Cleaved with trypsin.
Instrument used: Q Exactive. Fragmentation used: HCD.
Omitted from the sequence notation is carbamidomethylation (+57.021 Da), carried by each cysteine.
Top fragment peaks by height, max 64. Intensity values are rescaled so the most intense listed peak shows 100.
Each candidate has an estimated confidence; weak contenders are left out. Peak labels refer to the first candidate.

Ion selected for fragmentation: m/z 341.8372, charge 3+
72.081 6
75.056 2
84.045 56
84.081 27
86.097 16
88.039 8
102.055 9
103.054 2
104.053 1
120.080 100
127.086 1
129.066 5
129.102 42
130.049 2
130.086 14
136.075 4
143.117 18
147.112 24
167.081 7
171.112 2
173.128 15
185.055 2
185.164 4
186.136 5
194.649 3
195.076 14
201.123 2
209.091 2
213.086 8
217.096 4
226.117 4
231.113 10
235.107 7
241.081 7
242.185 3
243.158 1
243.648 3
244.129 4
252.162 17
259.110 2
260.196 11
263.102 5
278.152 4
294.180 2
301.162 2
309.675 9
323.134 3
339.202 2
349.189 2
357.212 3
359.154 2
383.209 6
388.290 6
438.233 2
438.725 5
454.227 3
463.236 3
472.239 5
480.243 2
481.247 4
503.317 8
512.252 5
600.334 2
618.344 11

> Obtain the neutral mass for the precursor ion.
First m/z − 1.00728, then × 3: 1022.490 Da.

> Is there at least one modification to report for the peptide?
No, none.

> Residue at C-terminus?
Lysine, i.e. K.

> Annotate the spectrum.
147.112	y1 +K
260.196	y2 +L
388.290	y3 +K
194.649	y3^2
503.317	y4 +D
252.162	y4^2
618.344	y5 +D
309.675	y5^2
383.209	y6^2 +F
129.102	y1-H2O
130.086	y1-NH3
242.185	y2-H2O
186.136	y3-NH3^2
243.158	y4-H2O^2
243.648	y4-NH3^2
600.334	y5-H2O
301.162	y5-NH3^2
438.725	y7-H2O^2
241.081	b2-H2O
102.055	a1
512.252	parent^2
235.107	int. FD-CO
244.129	int. DK
263.102	int. FD
357.212	int. DKL
359.154	int. DDK
472.239	int. DDKL
84.045	immonium E-H2O
84.081	immonium K-NH3
86.097	immonium L/I
88.039	immonium D
120.080	immonium F

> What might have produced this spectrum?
{"EEFDDKLK": 0.99}

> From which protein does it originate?
Heat shock protein SSA1 (SSA1, P10591), residues 585 to 592.

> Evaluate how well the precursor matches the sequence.
The calculated m/z is 341.8380, so the error is -2.2 ppm.